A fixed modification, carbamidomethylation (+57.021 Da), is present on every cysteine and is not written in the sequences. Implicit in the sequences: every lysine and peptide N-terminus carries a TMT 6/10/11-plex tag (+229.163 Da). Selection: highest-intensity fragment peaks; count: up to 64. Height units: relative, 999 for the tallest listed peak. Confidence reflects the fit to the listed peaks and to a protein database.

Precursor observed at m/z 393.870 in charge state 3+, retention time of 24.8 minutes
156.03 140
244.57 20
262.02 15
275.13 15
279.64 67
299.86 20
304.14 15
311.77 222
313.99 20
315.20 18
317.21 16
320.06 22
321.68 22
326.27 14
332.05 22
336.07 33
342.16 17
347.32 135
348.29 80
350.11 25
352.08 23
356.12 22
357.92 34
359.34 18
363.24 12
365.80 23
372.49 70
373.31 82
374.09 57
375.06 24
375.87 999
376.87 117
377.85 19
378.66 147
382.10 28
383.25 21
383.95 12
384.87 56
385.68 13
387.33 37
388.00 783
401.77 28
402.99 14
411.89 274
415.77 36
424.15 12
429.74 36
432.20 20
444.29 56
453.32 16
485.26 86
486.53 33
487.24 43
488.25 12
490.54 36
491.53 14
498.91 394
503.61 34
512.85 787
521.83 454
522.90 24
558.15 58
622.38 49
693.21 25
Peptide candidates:
* SPAHAHGHH, 0.99
Molecular formula: C48[13C]4H75N18[15N]O13
Theoretical neutral mass: 1178.5896 Da
Matched intensity: 41%
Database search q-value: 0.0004
Measured neutral mass: 1178.588 Da
Assigned peaks: 156.03: y1; 350.11: y3; 487.24: y4; 558.15: y5; 279.64: y5^2; 485.26: b3; 622.38: b4; 311.77: b4^2; 347.32: b5^2; 415.77: b6^2; 444.29: b7^2; 512.85: b8^2; 388.00: precursor-18^3; 488.25: y4 M+1

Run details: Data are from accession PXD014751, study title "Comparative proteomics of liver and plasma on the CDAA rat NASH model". The sample originates from Rattus norvegicus. Experimental condition: strain: Han Wistar (RjHan:WI); time: 12 weeks on diet; diet: CDAA and CSAA animals mixed in one TMT plex. Proteins were proteolysed with trypsin. Setup: Orbitrap Fusion Lumos, CID. MS2 resolution: low (0.5 m/z tolerance).